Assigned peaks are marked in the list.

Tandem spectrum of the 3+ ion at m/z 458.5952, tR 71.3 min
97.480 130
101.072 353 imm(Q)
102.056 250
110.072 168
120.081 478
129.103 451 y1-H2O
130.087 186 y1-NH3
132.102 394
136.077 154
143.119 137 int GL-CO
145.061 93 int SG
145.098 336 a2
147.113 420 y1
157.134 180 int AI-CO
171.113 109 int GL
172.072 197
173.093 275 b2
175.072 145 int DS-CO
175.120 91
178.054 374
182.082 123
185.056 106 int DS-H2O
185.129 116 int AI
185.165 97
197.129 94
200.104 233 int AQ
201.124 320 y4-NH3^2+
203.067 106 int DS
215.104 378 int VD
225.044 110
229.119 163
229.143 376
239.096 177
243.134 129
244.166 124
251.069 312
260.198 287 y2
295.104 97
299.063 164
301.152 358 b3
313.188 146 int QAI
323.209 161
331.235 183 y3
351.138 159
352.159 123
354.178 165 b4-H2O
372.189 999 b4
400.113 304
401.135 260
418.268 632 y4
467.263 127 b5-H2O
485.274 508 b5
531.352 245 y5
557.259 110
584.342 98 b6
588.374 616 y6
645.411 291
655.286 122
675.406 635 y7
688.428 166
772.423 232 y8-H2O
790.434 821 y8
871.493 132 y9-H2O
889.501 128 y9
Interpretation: TAQAIVDSGLSALK (confidence 99%)
Modifications: none
Calculated mass: 1372.7562 Da
Residues whose order the peaks leave open: T1-A2

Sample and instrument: The digest was prepared with trypsin. The measurements used Q Exactive as the mass spectrometer and HCD for fragmentation.